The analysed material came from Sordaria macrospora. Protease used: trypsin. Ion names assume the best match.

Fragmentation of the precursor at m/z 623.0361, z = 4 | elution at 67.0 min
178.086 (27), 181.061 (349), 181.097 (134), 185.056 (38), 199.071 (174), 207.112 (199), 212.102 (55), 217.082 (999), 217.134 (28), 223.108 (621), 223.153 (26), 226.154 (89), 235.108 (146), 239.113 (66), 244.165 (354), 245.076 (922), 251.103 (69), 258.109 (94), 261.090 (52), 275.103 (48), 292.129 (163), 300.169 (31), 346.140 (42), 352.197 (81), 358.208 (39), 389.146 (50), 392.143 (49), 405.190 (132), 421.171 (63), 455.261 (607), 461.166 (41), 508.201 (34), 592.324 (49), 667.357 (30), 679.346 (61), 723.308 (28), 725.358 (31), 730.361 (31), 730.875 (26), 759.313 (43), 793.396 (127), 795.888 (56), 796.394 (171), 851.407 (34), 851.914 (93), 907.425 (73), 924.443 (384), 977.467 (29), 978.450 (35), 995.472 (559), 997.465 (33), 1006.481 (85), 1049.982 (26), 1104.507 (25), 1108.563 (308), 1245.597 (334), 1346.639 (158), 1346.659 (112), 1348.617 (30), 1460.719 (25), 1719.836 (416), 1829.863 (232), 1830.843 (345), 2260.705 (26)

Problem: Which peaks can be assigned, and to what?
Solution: {"244.17": "y2", "358.21": "y3", "455.26": "y4", "592.32": "y5", "679.35": "y6", "793.40": "y7", "924.44": "y8", "995.47": "y9", "1108.56": "y10", "1245.60": "y11", "1346.66": "y12", "795.89": "y14++", "1719.84": "y15", "245.08": "b2", "392.14": "b3", "226.15": "y2-H2O", "907.43": "y8-NH3", "977.47": "y9-H2O", "978.45": "y9-NH3", "851.41": "y15-H2O++", "851.91": "y15-NH3++", "1829.86": "y16-H2O", "1830.84": "y16-NH3", "997.47": "y17-NH3++", "461.17": "b4-H2O", "217.08": "a2", "207.11": "int FS-CO", "212.10": "int PN", "223.11": "int SY-CO", "235.11": "int FS", "239.11": "int TH", "251.10": "int SY", "258.11": "int QE", "261.09": "int EM", "292.13": "int YQ", "352.20": "int ITH", "389.15": "int QEM", "421.17": "int YQE", "508.20": "int SYQE"}

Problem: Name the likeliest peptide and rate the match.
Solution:
1) DEFSYQEMITHLAMNSHPNPK (very strong, 99%)

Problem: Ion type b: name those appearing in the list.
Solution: b2 and b3.

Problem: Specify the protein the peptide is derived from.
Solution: PABS domain-containing protein (SMACR_06606, A0A8S8ZQ55), residues 68 to 88.

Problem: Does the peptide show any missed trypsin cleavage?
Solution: Zero.